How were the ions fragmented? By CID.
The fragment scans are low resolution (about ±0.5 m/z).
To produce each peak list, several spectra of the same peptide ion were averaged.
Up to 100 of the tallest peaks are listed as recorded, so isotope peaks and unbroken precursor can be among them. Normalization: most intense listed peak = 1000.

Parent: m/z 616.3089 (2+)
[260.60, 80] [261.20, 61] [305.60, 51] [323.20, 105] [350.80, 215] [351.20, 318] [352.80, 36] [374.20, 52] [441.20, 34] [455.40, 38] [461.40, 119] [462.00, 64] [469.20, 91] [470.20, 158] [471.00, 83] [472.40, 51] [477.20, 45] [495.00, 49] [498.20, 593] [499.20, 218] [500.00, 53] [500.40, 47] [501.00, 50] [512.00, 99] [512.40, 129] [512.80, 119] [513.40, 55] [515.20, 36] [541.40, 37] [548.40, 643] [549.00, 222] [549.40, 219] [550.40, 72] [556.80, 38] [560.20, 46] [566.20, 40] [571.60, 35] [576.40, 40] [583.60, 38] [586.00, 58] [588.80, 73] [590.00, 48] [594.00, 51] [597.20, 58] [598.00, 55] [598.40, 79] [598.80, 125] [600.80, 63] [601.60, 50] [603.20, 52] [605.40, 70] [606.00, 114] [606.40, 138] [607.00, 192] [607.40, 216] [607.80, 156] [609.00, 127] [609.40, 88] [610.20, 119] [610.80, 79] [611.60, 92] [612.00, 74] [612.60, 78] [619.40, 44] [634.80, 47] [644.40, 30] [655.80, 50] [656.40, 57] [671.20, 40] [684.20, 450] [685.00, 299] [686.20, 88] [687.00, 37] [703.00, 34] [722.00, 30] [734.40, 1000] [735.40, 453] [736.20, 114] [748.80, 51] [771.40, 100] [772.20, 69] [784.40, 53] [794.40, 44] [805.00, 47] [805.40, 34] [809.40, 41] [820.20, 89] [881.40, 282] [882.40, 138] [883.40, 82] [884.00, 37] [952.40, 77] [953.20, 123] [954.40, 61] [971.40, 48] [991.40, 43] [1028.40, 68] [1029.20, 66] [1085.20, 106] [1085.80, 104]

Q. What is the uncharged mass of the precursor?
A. It comes to 1230.603 Da, via (m/z − 1.00728) × 2.

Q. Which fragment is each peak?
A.
  261.20 y3
  374.20 y4
  461.40 y5
  548.40 y6
  734.40 y7
  881.40 y8
  952.40 y9
  512.40 y10(2+)
  351.20 b4
  498.20 b5
  684.20 b6
  771.40 b7
  971.40 b9
  1028.40 b10
  323.20 a4
  470.20 a5
  607.40 precursor-H2O(2+)
  499.20 b5 M+1
  735.40 y7 M+1
  882.40 y8 M+1

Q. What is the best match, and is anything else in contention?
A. E[-18.0106]PAAFWSSLGGK
Est. probability: 0.99
Competing matches: none

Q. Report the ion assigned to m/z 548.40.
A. What appears at m/z 548.40 is y6, namely the last 6 residues (SSLGGK), charge 1+.